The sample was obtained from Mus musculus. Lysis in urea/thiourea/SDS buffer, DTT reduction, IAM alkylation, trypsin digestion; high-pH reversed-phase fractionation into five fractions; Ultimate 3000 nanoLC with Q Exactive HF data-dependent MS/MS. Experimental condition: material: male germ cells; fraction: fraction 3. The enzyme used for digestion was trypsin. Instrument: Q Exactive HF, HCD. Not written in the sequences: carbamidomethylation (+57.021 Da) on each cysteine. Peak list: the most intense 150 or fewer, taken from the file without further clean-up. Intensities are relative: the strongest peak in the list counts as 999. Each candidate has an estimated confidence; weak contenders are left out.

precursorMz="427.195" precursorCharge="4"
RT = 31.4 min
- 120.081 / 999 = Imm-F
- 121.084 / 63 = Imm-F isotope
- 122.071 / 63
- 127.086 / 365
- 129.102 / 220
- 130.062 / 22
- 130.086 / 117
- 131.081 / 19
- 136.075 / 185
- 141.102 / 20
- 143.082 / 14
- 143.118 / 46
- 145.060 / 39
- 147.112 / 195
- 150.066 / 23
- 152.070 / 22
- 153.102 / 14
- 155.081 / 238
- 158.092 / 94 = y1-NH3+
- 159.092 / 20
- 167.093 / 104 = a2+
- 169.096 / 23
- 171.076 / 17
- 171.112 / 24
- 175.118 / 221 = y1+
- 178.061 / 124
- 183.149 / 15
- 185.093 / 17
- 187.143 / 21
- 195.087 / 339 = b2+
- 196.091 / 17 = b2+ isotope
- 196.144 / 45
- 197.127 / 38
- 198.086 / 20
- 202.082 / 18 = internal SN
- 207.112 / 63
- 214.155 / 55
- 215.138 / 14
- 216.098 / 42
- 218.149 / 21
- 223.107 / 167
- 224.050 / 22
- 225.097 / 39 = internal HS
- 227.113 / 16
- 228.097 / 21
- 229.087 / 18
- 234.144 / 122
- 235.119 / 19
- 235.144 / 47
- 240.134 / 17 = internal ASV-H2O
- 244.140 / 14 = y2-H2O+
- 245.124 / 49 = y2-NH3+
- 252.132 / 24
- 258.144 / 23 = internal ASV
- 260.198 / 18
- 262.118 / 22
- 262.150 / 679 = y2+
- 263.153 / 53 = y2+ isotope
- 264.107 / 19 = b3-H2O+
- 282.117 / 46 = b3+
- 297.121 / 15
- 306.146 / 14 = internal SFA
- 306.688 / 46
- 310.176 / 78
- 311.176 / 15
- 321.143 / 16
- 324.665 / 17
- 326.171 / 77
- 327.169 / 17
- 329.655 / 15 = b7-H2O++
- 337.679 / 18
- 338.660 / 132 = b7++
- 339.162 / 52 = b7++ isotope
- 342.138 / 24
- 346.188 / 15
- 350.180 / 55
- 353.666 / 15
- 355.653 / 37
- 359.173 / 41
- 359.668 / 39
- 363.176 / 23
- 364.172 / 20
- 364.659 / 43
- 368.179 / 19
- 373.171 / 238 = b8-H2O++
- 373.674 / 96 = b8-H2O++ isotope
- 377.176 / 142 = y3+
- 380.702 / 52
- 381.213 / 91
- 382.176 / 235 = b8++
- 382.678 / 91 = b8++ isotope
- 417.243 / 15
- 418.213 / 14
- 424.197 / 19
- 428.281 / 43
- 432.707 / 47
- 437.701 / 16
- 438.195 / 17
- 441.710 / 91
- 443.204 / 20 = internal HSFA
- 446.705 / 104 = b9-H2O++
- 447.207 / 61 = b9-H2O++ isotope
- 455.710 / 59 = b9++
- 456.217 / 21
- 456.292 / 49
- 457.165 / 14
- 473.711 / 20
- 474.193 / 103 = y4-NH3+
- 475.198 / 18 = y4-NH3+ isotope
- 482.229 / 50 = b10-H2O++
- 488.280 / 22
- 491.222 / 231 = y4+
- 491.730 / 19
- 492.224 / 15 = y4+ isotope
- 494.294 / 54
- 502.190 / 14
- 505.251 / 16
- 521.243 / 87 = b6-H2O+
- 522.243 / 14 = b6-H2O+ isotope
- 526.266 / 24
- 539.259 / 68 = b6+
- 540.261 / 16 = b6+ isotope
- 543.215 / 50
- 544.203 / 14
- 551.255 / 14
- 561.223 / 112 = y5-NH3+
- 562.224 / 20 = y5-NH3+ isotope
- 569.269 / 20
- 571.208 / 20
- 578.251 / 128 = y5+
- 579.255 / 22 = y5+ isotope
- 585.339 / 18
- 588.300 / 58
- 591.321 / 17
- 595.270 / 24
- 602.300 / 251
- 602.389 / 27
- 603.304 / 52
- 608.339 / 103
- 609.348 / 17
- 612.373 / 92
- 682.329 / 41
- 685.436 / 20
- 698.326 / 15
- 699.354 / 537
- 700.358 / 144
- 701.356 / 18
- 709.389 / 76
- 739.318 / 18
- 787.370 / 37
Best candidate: GHSASVHSFAFSNDSR (99%)
PTMs: none; Elemental formula: C72H104N24O25; Theoretical neutral mass: 1704.7604 Da; Organism: Mus musculus; Measured neutral mass: 1704.751 Da; Order taken from the database: G1-H2, A4-V6, A10-F11